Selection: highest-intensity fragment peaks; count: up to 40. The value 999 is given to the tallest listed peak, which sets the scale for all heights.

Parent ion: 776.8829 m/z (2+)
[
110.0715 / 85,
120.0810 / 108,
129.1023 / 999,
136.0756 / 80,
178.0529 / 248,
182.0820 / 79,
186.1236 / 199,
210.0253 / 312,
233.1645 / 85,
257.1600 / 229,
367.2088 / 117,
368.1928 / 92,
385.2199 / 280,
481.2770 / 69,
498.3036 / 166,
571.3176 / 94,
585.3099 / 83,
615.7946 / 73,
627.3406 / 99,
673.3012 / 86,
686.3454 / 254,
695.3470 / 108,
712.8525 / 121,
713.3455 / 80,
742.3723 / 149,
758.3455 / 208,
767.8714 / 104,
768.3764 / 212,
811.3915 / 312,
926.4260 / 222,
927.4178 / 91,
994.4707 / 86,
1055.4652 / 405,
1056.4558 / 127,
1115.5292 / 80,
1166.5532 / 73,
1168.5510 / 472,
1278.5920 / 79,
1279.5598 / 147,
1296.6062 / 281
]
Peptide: AGKQLEDGRTLSDY (almost certain, 99%)
PTMs: none | Formula: C65H105N19O25 | Calculated mass: 1551.7529 Da | Mass error: -1.1 ppm | Matched intensity: 57% | Bonds covered: 8 of 13 | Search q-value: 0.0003 | Measured neutral mass: 1551.751 Da
Peak identities:
Y immonium 136.0756
y(1) 182.0820
internal GK 186.1236
b(3) 257.1600
b(4)-H2O 367.2088
b(4)-NH3 368.1928
b(4) 385.2199
b(5)-NH3 481.2770
b(5) 498.3036
b(11)++ 585.3099
b(6) 627.3406
b(13)++ 686.3454
y(12)++ 712.8525
b(7) 742.3723
prec-H2O++ 767.8714
prec-NH3++ 768.3764
y(7) 811.3915
y(8) 926.4260
y(9) 1055.4652
y(10) 1168.5510
y(11)-H2O 1278.5920
y(11) 1296.6062

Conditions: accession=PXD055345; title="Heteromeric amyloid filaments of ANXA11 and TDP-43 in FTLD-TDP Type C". The sample originates from Homo sapiens. Sample details: material: prefrontal cortex, sarkosyl-insoluble filament extract; clinical group: FTLD-TDP type C; extract: sarkosyl-insoluble, chymotrypsin digest; fraction: 1. Digestion enzyme: chymotrypsin. Measured on Q Exactive Plus (HCD).